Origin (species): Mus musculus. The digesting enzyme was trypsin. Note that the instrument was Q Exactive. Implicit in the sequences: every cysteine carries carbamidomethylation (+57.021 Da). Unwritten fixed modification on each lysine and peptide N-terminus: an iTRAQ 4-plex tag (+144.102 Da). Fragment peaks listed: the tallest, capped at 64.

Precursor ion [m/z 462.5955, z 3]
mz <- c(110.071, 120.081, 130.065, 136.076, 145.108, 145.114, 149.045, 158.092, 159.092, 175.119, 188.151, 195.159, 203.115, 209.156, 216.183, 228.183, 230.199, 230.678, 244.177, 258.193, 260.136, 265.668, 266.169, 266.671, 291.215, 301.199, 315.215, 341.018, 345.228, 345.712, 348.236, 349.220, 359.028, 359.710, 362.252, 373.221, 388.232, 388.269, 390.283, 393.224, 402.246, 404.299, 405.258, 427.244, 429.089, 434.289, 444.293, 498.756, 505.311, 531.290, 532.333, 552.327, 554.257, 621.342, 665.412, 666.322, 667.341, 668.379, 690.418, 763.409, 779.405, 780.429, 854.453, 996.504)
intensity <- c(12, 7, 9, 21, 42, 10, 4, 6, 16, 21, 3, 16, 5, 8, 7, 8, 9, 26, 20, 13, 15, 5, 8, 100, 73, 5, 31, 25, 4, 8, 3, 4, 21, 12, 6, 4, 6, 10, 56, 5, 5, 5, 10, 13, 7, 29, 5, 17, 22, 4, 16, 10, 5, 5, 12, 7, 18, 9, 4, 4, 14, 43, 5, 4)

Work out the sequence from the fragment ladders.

The neutral mass calculated from the precursor m/z 462.5955 and charge 3+ is 1384.765 Da.

y ladder from the C-terminus, baseline water + proton = 19.018:
y1 291.215: +272.197 = K(+144.10)
y2 390.283: +99.068 = V
y3 505.311: +115.028 = D
y4 668.379: +163.068 = Y
y5 854.453: +186.074 = W
Final y -> MH+: 531.32 = a mass that would fit D + K(+144.10), after taking off the terminal +144.10

b ladder, read from the N-terminal end, beginning with a proton (1.007):
b2 532.333: +531.326 = a mass that would fit D + K(+144.10), after taking off the terminal +144.10
b(n) 996.504: +464.171 = a stretch of undetermined residues
Subtract the last b ion from the whole peptide (MH+, less water): 371.26 = a mass that would fit K(+144.10) + V

The steps fix <gap 531.326>WYDVK, where a mass stands for residues that they leave open.

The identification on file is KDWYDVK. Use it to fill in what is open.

- (itraq4)-K(itraq4)D: calculated 531.326, observed 531.326
Calculated mass 1384.772 Da; observed 1384.765 Da.

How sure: confident
Fragment assignments:
  136.076 immonium Y
  145.108 whole tag
  159.092 immonium W
  209.156 b1++
  266.671 b2++
  291.215 y1
  359.710 b3++
  390.283 y2
  498.756 b5++
  505.311 y3
  532.333 b2
  668.379 y4
  690.418 a3
  854.453 y5
  996.504 b5